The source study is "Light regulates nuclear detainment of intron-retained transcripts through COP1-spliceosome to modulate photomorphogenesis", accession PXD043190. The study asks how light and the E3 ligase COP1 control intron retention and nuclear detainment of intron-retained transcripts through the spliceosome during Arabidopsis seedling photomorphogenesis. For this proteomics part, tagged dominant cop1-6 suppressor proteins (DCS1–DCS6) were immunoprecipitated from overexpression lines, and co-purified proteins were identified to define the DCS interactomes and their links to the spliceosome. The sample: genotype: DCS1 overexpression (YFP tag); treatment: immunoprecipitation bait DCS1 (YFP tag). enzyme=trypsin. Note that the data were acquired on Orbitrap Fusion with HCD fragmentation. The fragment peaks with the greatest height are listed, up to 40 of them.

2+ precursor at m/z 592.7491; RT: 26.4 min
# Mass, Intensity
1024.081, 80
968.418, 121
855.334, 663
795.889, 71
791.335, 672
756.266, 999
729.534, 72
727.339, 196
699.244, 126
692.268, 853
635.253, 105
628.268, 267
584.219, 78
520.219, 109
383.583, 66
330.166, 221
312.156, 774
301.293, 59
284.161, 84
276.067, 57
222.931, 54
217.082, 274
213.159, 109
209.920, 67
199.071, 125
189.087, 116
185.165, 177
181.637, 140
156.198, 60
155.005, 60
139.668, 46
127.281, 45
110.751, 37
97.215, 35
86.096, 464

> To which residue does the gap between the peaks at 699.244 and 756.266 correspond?
The spacing of 57.022 matches glycine (G), whose residue mass is 57.021.

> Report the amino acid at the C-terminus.
That is arginine (R).

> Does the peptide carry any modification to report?
Yes. On the peptide: oxidation on M8 and oxidation on M9.

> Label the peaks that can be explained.
y4 = 584.22 | y5 +D = 699.24 | y6 +G = 756.27 | y7 +V = 855.33 | y8 +I = 968.42 | b2 +DT = 217.08 | b3 +I = 330.17 | y4-CH4SO = 520.22 | y6-CH4SO = 692.27 | y7-CH4SO = 791.34 | b2-H2O = 199.07 | b3-H2O = 312.16 | a2 = 189.09 | int. IV-CO = 185.17 | int. IV = 213.16 | Imm-L/I = 86.10

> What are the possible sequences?
1) DTIVGDDM(+15.99)M(+15.99)R (very strong)

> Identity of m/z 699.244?
The peak at m/z 699.244 is the ion y5, which here means the last 5 residues (DDMMR), charge 1+.